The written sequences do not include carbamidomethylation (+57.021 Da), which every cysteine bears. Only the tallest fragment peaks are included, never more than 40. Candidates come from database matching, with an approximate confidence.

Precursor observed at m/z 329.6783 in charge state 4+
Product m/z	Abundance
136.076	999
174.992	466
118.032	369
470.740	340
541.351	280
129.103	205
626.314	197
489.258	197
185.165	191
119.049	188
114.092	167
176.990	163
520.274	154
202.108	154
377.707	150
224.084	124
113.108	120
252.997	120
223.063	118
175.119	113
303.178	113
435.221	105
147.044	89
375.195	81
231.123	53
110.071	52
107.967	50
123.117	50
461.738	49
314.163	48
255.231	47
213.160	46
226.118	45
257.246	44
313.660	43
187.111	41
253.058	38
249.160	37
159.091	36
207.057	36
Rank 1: YLVADKHWQR
Conf.: very strong, 99%
Close rivals: none
Mods: none
Monoisotopic mass: 1314.6833 Da
Backbone bonds with an ion: 8 of 9
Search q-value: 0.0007
Measured neutral mass: 1314.684 Da
Peaks accounted for:
175.119 y1
303.178 y2
489.258 y3
626.314 y4
313.660 y4^2
377.707 y5^2
435.221 y6^2
470.740 y7^2
314.163 y7^3
520.274 y8^2
461.738 y7-H2O^2
249.160 a2
185.165 LV-CO internal
213.160 LV internal
110.071 immonium H
136.076 immonium Y
159.091 immonium W

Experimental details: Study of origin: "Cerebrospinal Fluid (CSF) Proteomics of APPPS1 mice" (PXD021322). Sample origin: Mus musculus. The study explores proteome changes in the cerebrospinal fluid of APPPS1 transgenic mice, a model of β-amyloidosis, across age and disease. The aim is to relate cerebrospinal fluid protein changes to disease-state microglia signatures. Sample details: material: cerebrospinal fluid; time: adult. The proteins had been digested by trypsin. Spectra were acquired by HCD fragmentation; the instrument was Q Exactive.